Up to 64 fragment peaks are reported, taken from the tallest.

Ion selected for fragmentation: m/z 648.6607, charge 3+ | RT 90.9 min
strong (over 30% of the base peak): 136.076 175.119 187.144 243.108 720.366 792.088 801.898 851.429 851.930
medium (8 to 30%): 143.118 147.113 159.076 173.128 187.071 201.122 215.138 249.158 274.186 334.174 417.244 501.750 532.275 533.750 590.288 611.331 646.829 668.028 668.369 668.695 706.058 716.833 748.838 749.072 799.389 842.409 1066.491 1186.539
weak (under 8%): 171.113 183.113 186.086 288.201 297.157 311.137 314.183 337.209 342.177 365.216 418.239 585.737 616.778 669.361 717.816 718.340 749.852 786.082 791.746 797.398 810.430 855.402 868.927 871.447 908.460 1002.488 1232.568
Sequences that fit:
1. GGQVYFLYNRVDDIER [confident]
Elemental formula: C87H130N24O27 | Monoisotopic mass: 1942.9537 Da | Backbone bonds with an ion: 8 of 15
Interpreted peaks: y12^2+ 801.90, imm Y 136.08, y11^2+ 720.37, y13^2+ isotope 851.93, b3 243.11, y1 175.12, y13^2+ 851.43, y3 417.24, y9^2+ 590.29, y10^2+ 646.83, y4 532.28, b4 342.18, a4 314.18

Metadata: The sample under study is from Bacillus atrophaeus ATCC 9372. Conditions of this sample: strain: ATCC 9372; material: spores; extract: SDS-PAGE single band, trypsin digest. Digestion of the proteins employed trypsin. The instrument was Q Exactive HF.